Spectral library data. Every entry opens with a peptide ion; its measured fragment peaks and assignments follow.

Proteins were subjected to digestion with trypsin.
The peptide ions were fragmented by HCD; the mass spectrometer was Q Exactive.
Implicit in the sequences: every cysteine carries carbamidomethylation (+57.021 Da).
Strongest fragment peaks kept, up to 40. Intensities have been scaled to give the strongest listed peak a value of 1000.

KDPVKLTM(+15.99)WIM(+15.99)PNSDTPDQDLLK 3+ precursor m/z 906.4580
209.092|80, 212.103|126 = int(PN), 226.119|250 = b2-H2O, 227.102|76 = b2-NH3, 244.129|365 = b2, 260.197|102 = y2,
325.223|83 = int(PVK), 373.281|87 = y3, 414.162|91 = int(PNSD), 440.250|189 = b4, 447.206|83 = int(M(+15.99)WI), 456.172|124 = int(PDQD),
544.303|118, 600.846|157, 616.367|188 = y5, 656.360|142, 663.320|72 = y12-NH3++, 671.828|318 = y12++,
681.429|78 = b6, 688.359|116 = b11++, 745.847|77, 828.447|541 = y7, 872.470|88, 885.459|115,
929.497|291, 1044.521|169 = y9, 1068.593|83, 1115.595|79 = b9, 1131.553|234 = y10, 1164.676|97 = b10-CH4SO,
1206.624|102, 1228.695|81, 1245.598|126 = y11, 1311.714|150 = b11-CH4SO, 1324.639|76 = y12-H2O, 1325.630|144 = y12-NH3,
1342.649|1000 = y12, 1375.712|143 = b11, 1425.683|124 = y13-CH4SO, 1489.681|193 = y13
Probability correct: 99%

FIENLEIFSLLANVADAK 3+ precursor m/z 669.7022
147.113|125 = y1, 157.133|126 = int(LA-CO), 173.128|143, 185.128|141 = int(LA), 185.165|156, 186.087|137 = int(AN),
186.124|105 = int(NV-CO), 201.123|137 = y2-NH3, 214.118|113 = int(NV), 217.097|184, 218.150|439 = y2, 228.134|108 = int(NL),
233.165|578 = a2, 243.134|149 = int(IE), 244.093|107 = int(EN), 261.160|236 = b2, 272.172|516, 285.156|166 = int(ANV),
299.171|114 = int(LAN), 330.181|210, 333.177|398 = y3, 339.166|129 = int(IEN-H2O), 357.177|233 = int(IEN), 404.214|422 = y4,
503.282|200 = y5, 504.246|142 = b4, 572.308|116, 600.302|174 = b5-NH3, 617.327|662 = b5, 688.362|1000 = y7,
729.346|168 = b6-NH3, 746.371|353 = b6, 801.446|618 = y8, 842.429|161 = b7-NH3, 859.455|177 = b7, 914.531|167 = y9,
1001.563|233 = y10, 1075.546|108 = b9-H2O, 1076.545|127 = b9-H2O isotope, 1127.563|99
Probability correct: 99%

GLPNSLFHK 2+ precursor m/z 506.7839
72.081|357, 74.061|40, 84.045|82, 84.081|297 = imm K-NH3, 86.097|1000 = imm L/I, 91.058|47,
102.055|81, 110.072|142 = imm H, 115.087|29, 120.081|136 = imm F, 129.102|371 = y1-H2O, 130.086|131 = y1-NH3,
136.076|104, 143.118|481 = a2, 147.113|175 = y1, 157.134|62, 167.055|31, 171.113|132 = b2,
175.119|59, 184.108|28 = int(PN-CO), 185.165|173, 186.124|29, 187.071|29, 201.123|37 = int(SL),
212.103|79 = int(PN), 213.160|64, 266.161|35 = y2-H2O, 284.172|75 = y2, 413.219|48 = y7-NH3++, 418.995|38,
419.995|67, 420.993|64, 421.729|221 = y7++, 431.240|31 = y3, 446.261|31, 631.354|60 = y5,
696.346|31 = int(PNSLFH), 745.399|85 = y6, 801.483|45, 842.451|103 = y7
Probability correct: 99%

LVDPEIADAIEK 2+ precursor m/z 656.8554
102.055|88 = imm E, 110.072|42, 120.081|95, 129.102|120 = y1-H2O, 130.086|47 = y1-NH3, 136.076|150,
143.118|110, 147.113|87 = y1, 157.134|112 = int(IA-CO), 171.113|42, 173.129|44, 185.092|101 = int(DP-CO),
185.128|36 = int(IA), 185.165|1000 = a2, 199.108|87 = int(PE-CO), 213.087|87 = int(DP), 213.160|363 = b2, 227.103|192 = int(PE),
258.145|53 = y2-H2O, 276.155|69 = y2, 328.187|197 = b3, 340.187|64 = int(PEI), 342.129|205 = int(DPE), 371.192|41 = int(IADA),
411.224|37 = int(PEIA), 455.214|60 = int(DPEI), 460.277|128 = y4, 493.264|268 = y9++, 526.250|70 = int(PEIAD), 550.778|38 = y10++,
575.304|84 = y5, 597.289|57 = int(PEIADA), 646.340|235 = y6, 710.372|37, 712.314|93, 759.424|202 = y7,
825.398|37, 888.467|113 = y8, 985.520|422 = y9, 1100.547|284 = y10
Probability correct: 99%